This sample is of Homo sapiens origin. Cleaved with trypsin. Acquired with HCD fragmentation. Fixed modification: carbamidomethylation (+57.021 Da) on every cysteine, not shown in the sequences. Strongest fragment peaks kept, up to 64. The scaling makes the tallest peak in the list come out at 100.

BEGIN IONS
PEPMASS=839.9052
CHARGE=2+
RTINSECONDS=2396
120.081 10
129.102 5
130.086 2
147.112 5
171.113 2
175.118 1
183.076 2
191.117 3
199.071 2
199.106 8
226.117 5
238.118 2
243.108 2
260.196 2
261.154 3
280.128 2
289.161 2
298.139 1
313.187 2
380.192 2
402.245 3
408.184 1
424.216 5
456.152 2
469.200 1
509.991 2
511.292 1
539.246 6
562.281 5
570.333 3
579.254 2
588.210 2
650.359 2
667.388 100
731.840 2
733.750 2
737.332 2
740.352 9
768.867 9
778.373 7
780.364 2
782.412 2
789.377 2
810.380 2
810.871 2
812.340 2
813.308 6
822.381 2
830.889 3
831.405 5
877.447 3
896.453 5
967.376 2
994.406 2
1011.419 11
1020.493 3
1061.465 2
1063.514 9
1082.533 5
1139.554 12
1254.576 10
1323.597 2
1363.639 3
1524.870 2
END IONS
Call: [+42.0106]-TGPQNGWNDPPALNR
Posterior probability: 90%
Modified residues: acetylation on the N-terminus; Elemental formula: C72H107N23O24; Calculated mass: 1677.7859 Da; Share of listed intensity explained: 48%; Protein match: Protein transport protein Sec31A (SEC31A, O94979); Protein positions: 989-1003; Species: Homo sapiens; Residues whose order the peaks leave open: T1-P3, Q4-N5, P11-A12
Marked peaks: y1+ (175.118), y2+ (289.161), y3+ (402.245), y5+ (570.333), y6+ (667.388), y7+ (782.412), y8+ (896.453), y9+ (1082.533), y10+ (1139.554), b3+ (298.139), y6-NH3+ (650.359), y12-H2O+ (1363.639), b2-H2O+ (183.076), b3-H2O+ (280.128), b4-H2O+ (408.184), b6-H2O+ (579.254), b9-H2O+ (994.406), p-H2O++ (830.889), int PQ (226.117), int QN (243.108)